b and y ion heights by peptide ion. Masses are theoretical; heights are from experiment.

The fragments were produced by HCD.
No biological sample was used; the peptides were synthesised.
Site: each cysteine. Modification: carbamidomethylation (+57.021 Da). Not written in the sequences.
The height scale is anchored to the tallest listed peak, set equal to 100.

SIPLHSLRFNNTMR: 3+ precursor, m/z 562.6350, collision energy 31
175.119 6 y1
201.123 7 b2
526.277 2 y8^2+
569.793 18 y9^2+
638.322 43 y10^2+
694.864 14 y11^2+
743.391 100 y12^2+

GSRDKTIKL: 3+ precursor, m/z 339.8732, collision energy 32
132.102 38 y1
145.061 8 b2
151.085 6 b3^2+
187.144 37 y3^2+
260.197 100 y2
272.646 3 b5^2+
301.162 35 b3
323.169 28 b6^2+
373.281 15 y3
379.711 11 b7^2+
416.189 61 b4
443.759 11 b8^2+
474.329 5 y4
480.795 3 y8^2+
544.284 75 b5
645.331 30 b6
758.416 16 b7

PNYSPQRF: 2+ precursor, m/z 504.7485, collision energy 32
166.086 19 y1
212.103 71 b2
274.153 5 y4^2+
322.187 6 y2
375.166 11 b3
450.246 6 y3
462.198 6 b4
547.299 92 y4
634.331 58 y5
797.394 95 y6
911.437 100 y7

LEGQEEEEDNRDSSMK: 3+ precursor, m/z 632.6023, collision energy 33
147.113 11 y1
243.134 25 b2
278.153 4 y2
300.155 4 b3
365.185 4 y3
419.198 10 y7^2+
428.214 2 b4
452.217 12 y4
541.233 3 y9^2+
557.257 2 b5
605.754 7 y10^2+
670.275 11 y11^2+
723.345 4 y6
734.796 23 y12^2+
798.826 2 y13^2+
809.827 6 b14^2+
827.336 100 y14^2+
837.388 9 y7
891.858 30 y15^2+
952.415 5 y8
1081.458 4 y9
1210.500 4 y10
1468.586 2 y12

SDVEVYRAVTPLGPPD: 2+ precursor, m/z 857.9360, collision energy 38
203.066 3 b2
231.098 68 y2
302.135 3 b3
328.150 100 y3
385.172 22 y4
431.177 10 b4
530.246 6 b5
595.309 14 y6
693.309 2 b6
696.356 7 y7
849.410 12 b7
920.447 6 b8
1019.516 11 b9
1022.563 4 y10
1120.563 15 b10
1185.626 8 y11
1217.616 1 b11
1284.695 4 y12
1330.700 7 b12
1387.722 21 b13
1413.737 2 y13

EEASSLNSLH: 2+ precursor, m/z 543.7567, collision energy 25
156.077 24 y1
259.092 50 b2
330.130 15 b3
356.193 26 y3
379.196 19 y7^2+
414.714 23 y8^2+
470.236 64 y4
583.320 57 y5
670.352 100 y6
757.384 82 y7
828.421 91 y8